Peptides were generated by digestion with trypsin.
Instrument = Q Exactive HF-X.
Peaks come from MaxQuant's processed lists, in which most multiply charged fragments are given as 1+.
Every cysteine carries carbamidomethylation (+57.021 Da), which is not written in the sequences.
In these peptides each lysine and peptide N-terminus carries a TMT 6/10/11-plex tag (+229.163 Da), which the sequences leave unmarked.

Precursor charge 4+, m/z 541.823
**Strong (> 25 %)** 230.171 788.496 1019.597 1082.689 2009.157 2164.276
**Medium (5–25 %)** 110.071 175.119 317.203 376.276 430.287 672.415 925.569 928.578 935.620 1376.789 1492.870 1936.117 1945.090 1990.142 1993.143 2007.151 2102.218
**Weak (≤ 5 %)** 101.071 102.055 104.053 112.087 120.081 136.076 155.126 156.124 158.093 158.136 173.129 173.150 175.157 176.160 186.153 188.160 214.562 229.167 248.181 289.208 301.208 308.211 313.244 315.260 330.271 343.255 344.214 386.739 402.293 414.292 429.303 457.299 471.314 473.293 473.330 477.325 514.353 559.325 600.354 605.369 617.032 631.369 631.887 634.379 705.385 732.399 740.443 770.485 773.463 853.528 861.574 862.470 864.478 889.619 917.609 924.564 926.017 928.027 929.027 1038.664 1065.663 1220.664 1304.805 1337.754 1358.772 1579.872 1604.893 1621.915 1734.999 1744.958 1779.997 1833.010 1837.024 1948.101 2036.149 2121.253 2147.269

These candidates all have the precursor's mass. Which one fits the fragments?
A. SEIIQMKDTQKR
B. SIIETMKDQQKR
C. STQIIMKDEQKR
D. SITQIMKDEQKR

Answer: B
In terms of matched b and y ions, the counts are 6 for A, 10 for B, 3 for C and 5 for D.

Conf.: 99%
Interpreted peaks:
imm. Q 101.071
imm. E 102.055
imm. M 104.053
imm. R-NH3 112.087
y1-NH3 158.093
y1 175.119
cleaved tag 230.171
a1 289.208
b1 317.203
a2 402.293
b2 430.287
b4 672.415
y4-H2O 770.485
b5 773.463
y4 788.496
b8-H2O 1358.772
b8 1376.789
y8 1492.870
y9-NH3 1604.893
y9 1621.915
y10 1734.999
p 2164.276